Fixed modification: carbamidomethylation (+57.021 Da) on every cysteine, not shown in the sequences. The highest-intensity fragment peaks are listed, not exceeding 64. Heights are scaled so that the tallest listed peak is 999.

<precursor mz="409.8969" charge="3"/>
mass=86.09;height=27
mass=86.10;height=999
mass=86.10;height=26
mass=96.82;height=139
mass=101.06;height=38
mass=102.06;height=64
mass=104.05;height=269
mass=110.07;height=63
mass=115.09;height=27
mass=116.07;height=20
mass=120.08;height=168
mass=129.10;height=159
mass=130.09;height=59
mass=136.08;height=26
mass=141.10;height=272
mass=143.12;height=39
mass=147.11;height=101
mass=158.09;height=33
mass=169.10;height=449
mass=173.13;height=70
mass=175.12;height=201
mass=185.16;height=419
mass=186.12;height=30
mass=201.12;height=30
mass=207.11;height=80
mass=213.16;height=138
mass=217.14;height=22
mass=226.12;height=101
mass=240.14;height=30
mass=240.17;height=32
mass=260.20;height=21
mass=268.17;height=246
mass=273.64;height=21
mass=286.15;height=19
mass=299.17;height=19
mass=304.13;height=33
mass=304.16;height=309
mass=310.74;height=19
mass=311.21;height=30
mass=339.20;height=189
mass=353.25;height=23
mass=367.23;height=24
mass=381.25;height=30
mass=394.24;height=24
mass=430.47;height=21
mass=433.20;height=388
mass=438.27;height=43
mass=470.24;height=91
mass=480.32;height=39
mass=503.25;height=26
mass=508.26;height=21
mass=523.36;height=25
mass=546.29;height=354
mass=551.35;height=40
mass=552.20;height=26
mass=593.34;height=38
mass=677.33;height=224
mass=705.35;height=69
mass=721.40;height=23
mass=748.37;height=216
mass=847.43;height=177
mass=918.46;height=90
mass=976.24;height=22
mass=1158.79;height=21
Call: VLPAVAMLEER
Estimated confidence: 0.99
Formula: C54H94N14O16S
Backbone bonds with an ion: 9 of 10
Species: Escherichia coli
Observed mass: 1226.669 Da
Residues the ladder does not order: V1-L2
Explained peaks: 86.10 -> imm. L/I, 102.06 -> imm. E, 104.05 -> imm. M, 141.10 -> internal PA-CO, 158.09 -> y(1)-NH3, 169.10 -> internal PA, 175.12 -> y(1), 185.16 -> a(2), 213.16 -> b(2), 268.17 -> internal PAV, 273.64 -> y(4)^2+, 286.15 -> y(2)-H2O, 304.16 -> y(2), 339.20 -> internal PAVA, 353.25 -> a(4), 381.25 -> b(4), 433.20 -> y(3), 470.24 -> internal PAVAM, 480.32 -> b(5), 508.26 -> y(9)^2+, 523.36 -> a(6), 546.29 -> y(4), 551.35 -> b(6), 677.33 -> y(5), 748.37 -> y(6), 847.43 -> y(7), 918.46 -> y(8)

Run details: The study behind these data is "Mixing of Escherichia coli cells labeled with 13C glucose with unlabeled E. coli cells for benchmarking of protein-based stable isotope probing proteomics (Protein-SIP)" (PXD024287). Sample organism: Escherichia coli. Sample conditions: strain: K-12; material: cell pellet; medium: M9 minimal medium with glucose. The sample was digested using trypsin. Run on Q Exactive Plus, fragmented with HCD.